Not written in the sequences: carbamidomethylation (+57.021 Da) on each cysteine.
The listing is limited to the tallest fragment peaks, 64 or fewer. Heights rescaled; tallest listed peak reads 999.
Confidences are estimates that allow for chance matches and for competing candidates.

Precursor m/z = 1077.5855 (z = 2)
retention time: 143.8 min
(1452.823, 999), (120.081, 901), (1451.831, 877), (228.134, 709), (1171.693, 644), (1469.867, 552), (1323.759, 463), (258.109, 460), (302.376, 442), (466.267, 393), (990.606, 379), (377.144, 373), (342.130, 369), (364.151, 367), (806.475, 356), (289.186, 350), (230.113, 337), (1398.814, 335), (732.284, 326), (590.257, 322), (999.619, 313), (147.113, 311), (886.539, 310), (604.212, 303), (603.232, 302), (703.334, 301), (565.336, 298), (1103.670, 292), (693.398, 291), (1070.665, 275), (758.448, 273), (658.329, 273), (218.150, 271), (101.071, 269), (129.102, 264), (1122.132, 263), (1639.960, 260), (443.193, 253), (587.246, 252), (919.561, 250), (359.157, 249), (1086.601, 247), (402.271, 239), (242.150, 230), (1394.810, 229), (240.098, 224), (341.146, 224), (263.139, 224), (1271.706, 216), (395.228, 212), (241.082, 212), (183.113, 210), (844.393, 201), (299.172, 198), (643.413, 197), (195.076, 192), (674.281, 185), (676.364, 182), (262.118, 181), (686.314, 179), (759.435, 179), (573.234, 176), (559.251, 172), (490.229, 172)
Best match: INFDNVGAGYLALLQVATFK, 99%
Formula: C101H156N24O28
Precursor error: +2.0 ppm
Cleavages seen: 14 of 19
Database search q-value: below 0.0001
Order taken from the database: I1-N2, F3-D4, N5-V6, G9-Y10, T18-F19
Interpreted peaks: 101.071 = imm. Q; 120.081 = imm. F; 129.102 = y1-H2O; 147.113 = y1; 228.134 = b2; 299.172 = int. QVA; 377.144 = int. NFD; 395.228 = y3; 466.267 = y4; 490.229 = b4; 565.336 = y5; 587.246 = b5-NH3; 676.364 = y6-NH3; 686.314 = b6-NH3; 693.398 = y6; 703.334 = b6; 806.475 = y7; 919.561 = y8; 990.606 = y9; 1103.670 = y10; 1323.759 = y12; 1394.810 = y13; 1451.831 = y14; 1452.823 = y14 M+1

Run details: Species listed for the study: Mus musculus and Rattus norvegicus. Recorded for this sample: material: brain membrane fraction; treatment: none (input membranes); method: Q Exactive HF-X, HCD top25. Proteins were subjected to digestion with trypsin. For these spectra the fragmentation method was HCD.